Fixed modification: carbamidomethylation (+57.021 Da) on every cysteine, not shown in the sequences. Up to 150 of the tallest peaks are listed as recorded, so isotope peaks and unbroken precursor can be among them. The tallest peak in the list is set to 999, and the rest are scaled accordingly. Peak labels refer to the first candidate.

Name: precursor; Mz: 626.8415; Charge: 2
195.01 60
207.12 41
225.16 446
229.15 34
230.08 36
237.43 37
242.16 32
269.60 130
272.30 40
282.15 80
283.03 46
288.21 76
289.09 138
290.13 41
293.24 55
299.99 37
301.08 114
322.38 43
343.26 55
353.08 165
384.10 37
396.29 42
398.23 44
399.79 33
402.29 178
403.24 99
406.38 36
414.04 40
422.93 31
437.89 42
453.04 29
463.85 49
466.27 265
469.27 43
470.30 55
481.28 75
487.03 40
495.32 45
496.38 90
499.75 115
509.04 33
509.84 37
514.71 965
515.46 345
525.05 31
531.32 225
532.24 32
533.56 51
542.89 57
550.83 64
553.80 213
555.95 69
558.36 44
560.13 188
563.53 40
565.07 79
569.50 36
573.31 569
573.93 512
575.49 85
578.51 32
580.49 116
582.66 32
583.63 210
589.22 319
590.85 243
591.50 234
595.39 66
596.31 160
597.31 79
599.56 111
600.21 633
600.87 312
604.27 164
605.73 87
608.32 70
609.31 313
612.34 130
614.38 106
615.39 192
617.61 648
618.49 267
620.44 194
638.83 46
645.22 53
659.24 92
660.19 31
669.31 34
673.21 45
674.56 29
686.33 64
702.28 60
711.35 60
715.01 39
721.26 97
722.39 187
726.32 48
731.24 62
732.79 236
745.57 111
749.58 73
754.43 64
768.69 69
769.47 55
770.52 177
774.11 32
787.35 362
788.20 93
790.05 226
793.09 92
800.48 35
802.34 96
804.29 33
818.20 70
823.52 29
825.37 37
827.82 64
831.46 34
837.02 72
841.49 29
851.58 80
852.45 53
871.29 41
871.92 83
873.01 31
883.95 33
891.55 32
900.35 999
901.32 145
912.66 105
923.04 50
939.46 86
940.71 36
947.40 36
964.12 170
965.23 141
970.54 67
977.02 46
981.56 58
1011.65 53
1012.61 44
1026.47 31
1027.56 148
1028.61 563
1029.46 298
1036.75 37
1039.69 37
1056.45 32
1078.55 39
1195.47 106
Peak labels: 900.35 y8, 514.71 y9(2+), 617.61 precursor-H2O(2+), 1028.61 y9, 225.16 b2, 787.35 y7, 1029.46 y9+i, 466.27 b4, 531.32 y5, 583.63 y10(2+), 722.39 b6, 402.29 y4, 353.08 b3, 901.32 y8+i, 289.09 y3, 788.20 y7+i, 659.24 y6, 851.58 b7, 852.45 b7+i, 207.12 b2-H2O, 1078.55 b10, 532.24 y5+i, 660.19 y6+i
Possible peptides:
1. SHKLQQELGGR (99%)
Modified residues: none
Precursor mass error: +0.1 ppm
Matched intensity: 34%
Bonds covered: 9 of 10
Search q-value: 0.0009
Protein match: RUN and FYVE domain-containing protein 1 (RUFY1, Q96T51)
Position in protein: 519-529
Neutral mass: 1251.668 Da

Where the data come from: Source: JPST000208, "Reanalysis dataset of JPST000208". The sample was obtained from Homo sapiens. Sample conditions: material: cultured cells; health: colorectal cancer; mixed cell lines: SW480 (non-metastatic) and SW620 (metastatic). The sample was digested using trypsin. Instrument | LTQ Orbitrap Velos. Fragment m/z values are accurate only to about 0.5.